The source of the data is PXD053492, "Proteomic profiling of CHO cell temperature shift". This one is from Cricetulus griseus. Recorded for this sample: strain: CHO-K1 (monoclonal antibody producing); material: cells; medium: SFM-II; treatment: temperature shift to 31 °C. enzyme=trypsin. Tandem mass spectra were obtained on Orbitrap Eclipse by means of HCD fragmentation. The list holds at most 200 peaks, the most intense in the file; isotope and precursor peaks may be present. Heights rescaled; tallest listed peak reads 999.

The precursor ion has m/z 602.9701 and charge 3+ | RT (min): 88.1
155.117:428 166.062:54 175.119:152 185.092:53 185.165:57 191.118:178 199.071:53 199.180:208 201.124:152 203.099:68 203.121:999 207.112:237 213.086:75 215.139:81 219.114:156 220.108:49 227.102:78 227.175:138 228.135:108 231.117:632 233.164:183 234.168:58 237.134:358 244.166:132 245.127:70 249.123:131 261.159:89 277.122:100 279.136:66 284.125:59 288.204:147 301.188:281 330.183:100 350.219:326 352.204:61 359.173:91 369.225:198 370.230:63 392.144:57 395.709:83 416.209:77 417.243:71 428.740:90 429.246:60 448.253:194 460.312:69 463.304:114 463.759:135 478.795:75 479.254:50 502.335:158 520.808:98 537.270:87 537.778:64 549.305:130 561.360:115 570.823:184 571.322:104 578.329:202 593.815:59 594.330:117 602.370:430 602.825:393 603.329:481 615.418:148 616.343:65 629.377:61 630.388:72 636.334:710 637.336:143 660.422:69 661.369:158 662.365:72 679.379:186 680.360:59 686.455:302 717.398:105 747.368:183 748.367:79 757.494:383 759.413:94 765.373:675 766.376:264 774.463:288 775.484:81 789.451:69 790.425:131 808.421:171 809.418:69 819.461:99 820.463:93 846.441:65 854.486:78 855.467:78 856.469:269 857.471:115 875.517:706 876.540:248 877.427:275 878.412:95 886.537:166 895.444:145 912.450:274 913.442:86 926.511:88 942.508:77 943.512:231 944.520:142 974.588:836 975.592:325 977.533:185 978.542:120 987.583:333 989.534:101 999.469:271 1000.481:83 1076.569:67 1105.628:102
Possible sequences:
  VHILDTESFESTFGPK (0.90)
Mods: none
Formula: C82H123N19O27
Precursor mass error: +2.7 ppm
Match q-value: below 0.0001
Species: Cricetulus griseus
Precursor neutral mass: 1805.888 Da
Stretches of unproven order: V1-H2, P15-K16
Fragment matches:
m/z 636.334: y6
m/z 765.373: y7
m/z 237.134: b2
m/z 350.219: b3
m/z 301.188: y3
m/z 877.427: b8-H2O
m/z 912.450: y8
m/z 999.469: y9
m/z 766.376: y7 iso1
m/z 578.329: b5
m/z 448.253: y4
m/z 679.379: b6
m/z 747.368: y7-H2O
m/z 808.421: b7
m/z 661.369: b6-H2O
m/z 895.444: b8
m/z 637.336: y6 iso1
m/z 244.166: y2
m/z 549.305: y5
m/z 463.304: b4
m/z 395.709: b7-H2O 2+
m/z 748.367: y7-H2O iso1
m/z 809.418: b7 iso1
Probable second peptide in the scan: FATEAAITILR/2 at m/z 603.35, with y1 175.119, b2 219.114, y2 288.204, y4 502.335, y5 615.418, y6 686.455, y7 757.494, y8 886.537, y9 987.583